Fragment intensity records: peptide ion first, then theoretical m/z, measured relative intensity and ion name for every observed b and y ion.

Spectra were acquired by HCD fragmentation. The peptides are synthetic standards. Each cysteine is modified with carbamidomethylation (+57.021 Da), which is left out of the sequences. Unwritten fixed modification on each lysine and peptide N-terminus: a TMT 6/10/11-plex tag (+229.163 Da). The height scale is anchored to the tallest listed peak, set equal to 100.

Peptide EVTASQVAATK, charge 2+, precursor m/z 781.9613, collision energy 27
359.2128 79 b1
376.2757 68 y1
458.2812 83 b2
477.3234 67 y2
548.3605 58 y3
559.3289 51 b3
619.3976 100 y4
630.3660 57 b4
717.3980 34 b5
718.4661 48 y5
845.4566 55 b6
846.5247 25 y6
933.5566 45 y7
944.5250 62 b7
1004.5938 30 y8
1015.5621 34 b8
1086.5992 27 b9
1105.6415 61 y9
1187.6470 16 b10
1204.7098 41 y10

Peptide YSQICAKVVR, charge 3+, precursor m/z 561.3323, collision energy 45
175.1190 100 y1
274.1874 11 y2
373.2558 6 y3
393.2336 26 b1
480.2656 31 b2
608.3242 54 b3
645.3817 9 y9(2+)
655.3705 11 b7(2+)
721.4082 17 b4
801.5508 3 y5
881.4388 9 b5
952.4760 9 b6
961.5814 14 y6
1074.6655 6 y7
1202.7241 3 y8
1289.7561 6 y9

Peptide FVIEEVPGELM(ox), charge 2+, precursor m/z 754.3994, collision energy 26
166.0532 11 y1
279.1373 14 y2
476.3070 2 b2
562.2542 69 y5
589.3911 3 b3
661.3225 2 y6
718.4337 4 b4
847.4763 31 b5
946.5447 100 b6
1100.6189 3 b8
1229.6615 17 b9
1342.7456 7 b10

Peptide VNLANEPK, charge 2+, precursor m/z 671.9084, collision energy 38
329.2386 42 b1
376.2757 31 y1
443.2816 27 b2
473.3285 100 y2
556.3656 18 b3
602.3711 9 y3
627.4027 15 b4
716.4140 16 y4
741.4457 13 b5
787.4511 19 y5
870.4882 29 b6
900.5352 13 y6
1014.5781 25 y7

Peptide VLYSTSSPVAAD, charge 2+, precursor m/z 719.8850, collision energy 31
134.0448 8 y1
205.0819 21 y2
276.1190 17 y3
329.2386 8 b1
442.3227 12 b2
472.2402 29 y5
605.3860 25 b3
692.4180 17 b4
793.4657 21 b5
880.4977 29 b6
967.5298 100 b7
1163.6510 25 b9
1234.6881 8 b10